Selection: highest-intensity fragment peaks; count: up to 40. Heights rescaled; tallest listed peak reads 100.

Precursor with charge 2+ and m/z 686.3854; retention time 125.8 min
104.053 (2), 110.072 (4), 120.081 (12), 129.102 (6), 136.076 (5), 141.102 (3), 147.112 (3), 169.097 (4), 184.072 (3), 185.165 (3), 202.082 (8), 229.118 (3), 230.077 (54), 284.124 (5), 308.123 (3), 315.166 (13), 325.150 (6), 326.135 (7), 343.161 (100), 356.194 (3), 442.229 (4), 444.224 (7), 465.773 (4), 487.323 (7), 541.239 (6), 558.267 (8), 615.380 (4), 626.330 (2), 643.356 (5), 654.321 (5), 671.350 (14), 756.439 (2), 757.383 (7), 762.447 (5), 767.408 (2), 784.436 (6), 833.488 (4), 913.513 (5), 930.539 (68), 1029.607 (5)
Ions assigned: 120.081 imm. F | 129.102 y1-H2O | 141.102 internal PA-CO | 147.112 y1 | 169.097 internal PA | 202.082 a2 | 229.118 internal DL | 230.077 b2 | 315.166 a3 | 325.150 b3-H2O | 326.135 b3-NH3 | 343.161 b3 | 356.194 internal QNL | 442.229 b4 | 444.224 internal PAFQ | 465.773 y8++ | 487.323 y4 | 558.267 internal PAFQN | 615.380 y5 | 671.350 internal PAFQNL | 757.383 b7 | 762.447 y6 | 833.488 y7 | 913.513 y8-NH3 | 930.539 y8 | 1029.607 y9
Candidates, best first:
1) NDLVPAFQNLLK [0.99]
Chemical formula: C63H102N16O18; Monoisotopic mass: 1370.7558 Da; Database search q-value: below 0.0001; Neutral mass: 1370.756 Da; Order not shown by the fragments: N1-D2, N9-L11

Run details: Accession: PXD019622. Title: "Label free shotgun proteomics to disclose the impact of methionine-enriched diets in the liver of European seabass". The sample analysed here came from Dicentrarchus labrax. Experimental condition: material: liver; time: 85 days of feeding. The protease used was trypsin. Instrument: Q Exactive.